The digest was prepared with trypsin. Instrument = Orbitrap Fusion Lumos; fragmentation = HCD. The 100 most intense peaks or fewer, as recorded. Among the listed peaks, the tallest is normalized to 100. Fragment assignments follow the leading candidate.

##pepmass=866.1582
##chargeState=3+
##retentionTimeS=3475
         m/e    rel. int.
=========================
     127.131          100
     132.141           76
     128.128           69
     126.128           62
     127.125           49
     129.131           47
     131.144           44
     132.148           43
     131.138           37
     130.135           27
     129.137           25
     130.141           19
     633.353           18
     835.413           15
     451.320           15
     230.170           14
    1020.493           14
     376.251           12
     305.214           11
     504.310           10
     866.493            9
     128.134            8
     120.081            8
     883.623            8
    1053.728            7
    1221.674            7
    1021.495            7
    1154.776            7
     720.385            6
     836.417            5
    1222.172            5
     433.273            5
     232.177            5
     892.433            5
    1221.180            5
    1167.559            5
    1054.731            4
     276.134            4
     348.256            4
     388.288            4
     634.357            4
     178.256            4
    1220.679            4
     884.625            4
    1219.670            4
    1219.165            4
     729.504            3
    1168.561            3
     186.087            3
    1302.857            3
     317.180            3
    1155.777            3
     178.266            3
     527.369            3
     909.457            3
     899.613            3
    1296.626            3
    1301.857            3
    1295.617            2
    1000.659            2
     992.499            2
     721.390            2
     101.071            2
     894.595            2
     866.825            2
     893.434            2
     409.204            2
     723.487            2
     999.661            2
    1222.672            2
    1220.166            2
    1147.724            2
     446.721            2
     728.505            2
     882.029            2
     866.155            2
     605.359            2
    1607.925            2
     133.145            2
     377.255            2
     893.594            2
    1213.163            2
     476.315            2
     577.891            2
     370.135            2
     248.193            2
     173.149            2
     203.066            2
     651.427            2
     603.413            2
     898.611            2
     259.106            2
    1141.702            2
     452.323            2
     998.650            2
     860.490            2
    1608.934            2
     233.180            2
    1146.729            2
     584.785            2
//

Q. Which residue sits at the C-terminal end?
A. Lysine (K).

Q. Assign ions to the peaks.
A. y_1 = 451.320, y_2 = 883.623, y_4 = 1053.728, y_4++ = 527.369, y_5 = 1154.776, y_5++ = 577.891, y_6 = 1301.857, y_6++ = 651.427, b_1 = 376.251, b_2 = 433.273, b_3 = 504.310, b_4 = 633.353, b_5 = 720.385, b_6 = 835.413, b_7 = 892.433, b_8 = 1020.493, b_9 = 1167.559, b_10 = 1295.617, a_1 = 348.256, a_3 = 476.315, a_4 = 605.359, a_8 = 992.499, precursor-NH3+++ = 860.490, precursor+++ = 866.155, int. GQ = 186.087, int. SD = 203.066, int. QF = 276.134, int. GIK[+304.2071] = 603.413, immonium Q = 101.071, immonium F = 120.081, intact tag = 305.214, tag reporter = 126.128, tag reporter = 127.125, tag reporter = 127.131, tag reporter = 128.128, tag reporter = 128.134, tag reporter = 129.131, tag reporter = 129.137, tag reporter = 130.135, tag reporter = 130.141, tag reporter = 131.138, tag reporter = 131.144, tag reporter = 132.141, tag reporter = 132.148, tag reporter = 133.145, b_1 M+1 = 377.255, y_1 M+1 = 452.323, b_4 M+1 = 634.357, b_5 M+1 = 721.390, b_6 M+1 = 836.417, y_2 M+1 = 884.625, b_7 M+1 = 893.434, b_8 M+1 = 1021.495, y_4 M+1 = 1054.731, y_5 M+1 = 1155.777, b_9 M+1 = 1168.561, b_10 M+1 = 1296.626, y_6 M+1 = 1302.857

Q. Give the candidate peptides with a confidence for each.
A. [+304.2071]-AGAESDGQFQFTGIK[+304.2071]K[+304.2071] - 0.99

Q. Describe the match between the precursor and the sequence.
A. Calc. m/z 866.1566, error +1.9 ppm.

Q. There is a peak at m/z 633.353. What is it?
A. It is b_4 at m/z 633.353: the first 4 residues (AGAE), charge 1+.

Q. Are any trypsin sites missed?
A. Cleavage did not occur after K15; the total is 1.